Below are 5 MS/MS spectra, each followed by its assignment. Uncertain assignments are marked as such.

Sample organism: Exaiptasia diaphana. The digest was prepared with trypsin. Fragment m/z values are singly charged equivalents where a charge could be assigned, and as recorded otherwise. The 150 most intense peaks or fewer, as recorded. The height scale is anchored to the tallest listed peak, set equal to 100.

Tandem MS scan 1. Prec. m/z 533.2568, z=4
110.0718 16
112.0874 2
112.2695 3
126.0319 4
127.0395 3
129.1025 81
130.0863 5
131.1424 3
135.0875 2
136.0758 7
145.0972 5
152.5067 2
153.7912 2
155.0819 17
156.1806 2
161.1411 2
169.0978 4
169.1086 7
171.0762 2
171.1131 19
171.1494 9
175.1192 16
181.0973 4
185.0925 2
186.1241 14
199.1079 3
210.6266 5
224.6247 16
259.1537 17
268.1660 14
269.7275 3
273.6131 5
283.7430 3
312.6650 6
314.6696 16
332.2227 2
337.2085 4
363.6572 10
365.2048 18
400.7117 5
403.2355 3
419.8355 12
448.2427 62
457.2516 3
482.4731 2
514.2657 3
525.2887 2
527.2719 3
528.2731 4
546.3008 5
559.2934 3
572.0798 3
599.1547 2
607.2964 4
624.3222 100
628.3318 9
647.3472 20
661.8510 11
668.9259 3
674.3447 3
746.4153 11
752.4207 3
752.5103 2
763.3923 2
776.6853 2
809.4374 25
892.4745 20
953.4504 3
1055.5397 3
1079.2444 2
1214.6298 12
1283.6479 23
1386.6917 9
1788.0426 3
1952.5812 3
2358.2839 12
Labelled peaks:
175.1192: y1
527.2719: y4
624.3222: y5
312.6650: y5²⁺
752.4207: y6
809.4374: y7
1386.6917: y12
365.2048: b3
273.6131: b4²⁺
607.2964: y5-NH3
892.4745: y8-CH4SO
1055.5397: y9-CH4SO
448.2427: b4-H3PO4
224.6247: b4-H3PO4²⁺
363.6572: b6-H2O²⁺
400.7117: b8-H3PO4²⁺
457.2516: b9-H3PO4²⁺
337.2085: a3
155.0819: int(PG)
171.1131: int(GI)
181.0973: int(PT-H2O)
185.0925: int(PS)
186.1241: int(GK)
199.1079: int(PT)
268.1660: int(PGI)
110.0718: Imm-H
112.0874: Imm-R-NH3
136.0758: Imm-Y
Proposed sequence: RAHT(ph)PTPGIYM(ox)GKPSQHR
Conf.: very high, 98%

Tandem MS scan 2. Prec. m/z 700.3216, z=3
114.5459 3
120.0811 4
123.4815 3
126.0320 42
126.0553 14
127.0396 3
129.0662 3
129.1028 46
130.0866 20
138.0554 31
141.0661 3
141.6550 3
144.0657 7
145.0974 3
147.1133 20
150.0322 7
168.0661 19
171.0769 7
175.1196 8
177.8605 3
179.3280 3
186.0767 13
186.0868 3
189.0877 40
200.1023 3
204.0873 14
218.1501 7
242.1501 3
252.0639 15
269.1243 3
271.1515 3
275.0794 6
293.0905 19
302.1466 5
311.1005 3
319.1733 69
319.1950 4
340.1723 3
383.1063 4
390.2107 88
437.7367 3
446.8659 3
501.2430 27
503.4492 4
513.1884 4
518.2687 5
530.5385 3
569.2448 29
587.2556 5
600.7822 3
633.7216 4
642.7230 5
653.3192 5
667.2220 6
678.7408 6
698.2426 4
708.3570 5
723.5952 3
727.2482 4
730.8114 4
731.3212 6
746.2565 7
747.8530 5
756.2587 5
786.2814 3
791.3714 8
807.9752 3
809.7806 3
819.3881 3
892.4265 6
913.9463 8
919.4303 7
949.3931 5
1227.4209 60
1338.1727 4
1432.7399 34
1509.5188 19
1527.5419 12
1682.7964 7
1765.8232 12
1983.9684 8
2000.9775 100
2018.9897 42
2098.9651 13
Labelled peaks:
147.1133: y1
218.1501: y2
319.1950: y3
708.3570: y7
1432.7399: y14
271.1515: b2
667.2220: b5
129.1028: y1-H2O
130.0866: y1-NH3
340.1723: b3-H3PO4
569.2448: b5-H3PO4
730.8114: b13-H2O²⁺
731.3212: b13-NH3²⁺
747.8530: b14-H3PO4²⁺
791.3714: b15-H3PO4²⁺
1682.7964: b16-H3PO4
892.4265: b17-H3PO4²⁺
2098.9651: parent
Proposed sequence: RNS(ph)NDSPSRTPVSNSTTAK
Conf.: high, 85%
Alternatives: RNSNDS(ph)PSRTPVSNSTTAK [very low, 10%]

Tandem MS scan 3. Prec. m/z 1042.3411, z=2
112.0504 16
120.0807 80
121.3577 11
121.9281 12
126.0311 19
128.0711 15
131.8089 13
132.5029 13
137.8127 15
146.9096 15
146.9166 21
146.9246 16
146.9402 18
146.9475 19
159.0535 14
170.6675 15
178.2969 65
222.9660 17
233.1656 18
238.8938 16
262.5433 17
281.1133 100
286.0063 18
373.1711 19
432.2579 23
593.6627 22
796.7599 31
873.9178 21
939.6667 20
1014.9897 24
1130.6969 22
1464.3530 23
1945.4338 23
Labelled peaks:
281.1133: y2
373.1711: b3
796.7599: b14-H3PO4²⁺
120.0807: Imm-F
Proposed sequence: KEDS(ph)ESS(ph)DEDM(ox)GFGLFD
Conf.: very low, 20%
Alternatives: KEDSES(ph)S(ph)DEDM(ox)GFGLFD [very low, 20%]; KEDS(ph)ES(ph)SDEDM(ox)GFGLFD [very low, 20%]; anything else [low, 40%]

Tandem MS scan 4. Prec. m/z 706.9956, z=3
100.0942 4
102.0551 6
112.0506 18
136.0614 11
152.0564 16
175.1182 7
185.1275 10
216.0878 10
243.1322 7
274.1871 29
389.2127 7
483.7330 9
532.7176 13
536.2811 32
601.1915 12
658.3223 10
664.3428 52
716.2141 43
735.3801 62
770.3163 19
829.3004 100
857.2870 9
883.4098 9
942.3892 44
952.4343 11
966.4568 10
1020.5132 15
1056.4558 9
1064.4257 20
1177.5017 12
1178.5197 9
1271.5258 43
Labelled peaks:
175.1182: y1
274.1871: y2
389.2127: y3
536.2811: y4
664.3428: y5
735.3801: y6
1020.5132: y9
770.3163: b6
883.4098: b7
1271.5258: b11
185.1275: int(LA)
243.1322: int(IE)
102.0551: Imm-E
Proposed sequence: KMS(ph)TIELSEGDLAQFDVR
Conf.: low, 60%
Alternatives: KMST(ph)IELSEGDLAQFDVR [low, 40%]

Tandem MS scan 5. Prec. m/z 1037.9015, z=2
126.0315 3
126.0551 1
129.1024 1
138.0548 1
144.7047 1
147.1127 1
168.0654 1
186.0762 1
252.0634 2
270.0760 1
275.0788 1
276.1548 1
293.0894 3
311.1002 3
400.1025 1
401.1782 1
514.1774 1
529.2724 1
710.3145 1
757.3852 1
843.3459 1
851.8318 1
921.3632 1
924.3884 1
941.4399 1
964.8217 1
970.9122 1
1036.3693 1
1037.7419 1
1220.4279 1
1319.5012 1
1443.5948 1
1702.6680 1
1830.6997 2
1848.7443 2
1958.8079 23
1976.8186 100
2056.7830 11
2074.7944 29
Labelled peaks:
147.1127: y1
276.1548: y2
921.3632: y7
401.1782: b3
529.2724: b4
757.3852: b6
924.3884: b7
129.1024: y1-H2O
1220.4279: y10-H3PO4
1319.5012: y11-H3PO4
941.4399: b8-H3PO4
1443.5948: b12-H3PO4
1830.6997: b15-H3PO4
2074.7944: parent
Proposed sequence: ERDKEVS(ph)DDEEEEEEK
Conf.: low, 60%
Alternatives: anything else [low, 40%]